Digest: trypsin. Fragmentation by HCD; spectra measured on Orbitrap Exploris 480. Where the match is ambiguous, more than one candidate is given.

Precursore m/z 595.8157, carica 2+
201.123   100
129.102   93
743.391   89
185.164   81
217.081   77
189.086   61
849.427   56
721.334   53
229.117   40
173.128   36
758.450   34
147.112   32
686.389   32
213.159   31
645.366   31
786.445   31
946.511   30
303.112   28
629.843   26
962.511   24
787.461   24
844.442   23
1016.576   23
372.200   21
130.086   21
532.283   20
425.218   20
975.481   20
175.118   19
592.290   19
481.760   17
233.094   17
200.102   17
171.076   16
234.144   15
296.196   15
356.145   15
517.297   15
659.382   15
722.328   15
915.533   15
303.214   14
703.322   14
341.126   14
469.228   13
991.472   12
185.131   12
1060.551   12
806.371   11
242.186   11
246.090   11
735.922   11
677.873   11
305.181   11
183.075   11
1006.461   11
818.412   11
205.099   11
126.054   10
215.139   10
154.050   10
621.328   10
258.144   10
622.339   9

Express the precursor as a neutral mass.
Computed: 1189.617 Da. Method: (m/z − 1.00728) × 2.

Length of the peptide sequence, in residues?
The peptide has 11 residues.

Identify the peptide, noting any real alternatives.
DIIKEASEASK
Reliability: near certain, 99%
Runners-up: none

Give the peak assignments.
129.102 y1-H2O, 130.086 y1-NH3, 147.112 y1, 201.123 a2, 229.117 b2, 234.144 y2, 305.181 y3, 425.218 y8²⁺, 481.760 y9²⁺, 592.290 y6, 703.322 y7-H2O, 721.334 y7, 849.427 y8, 962.511 y9
Another precursor seems to contribute: SEMTPEELQK/2 at m/z 596.28, with 217.081 b2, 517.297 y4, 743.391 y6, 844.442 y7, 975.481 y8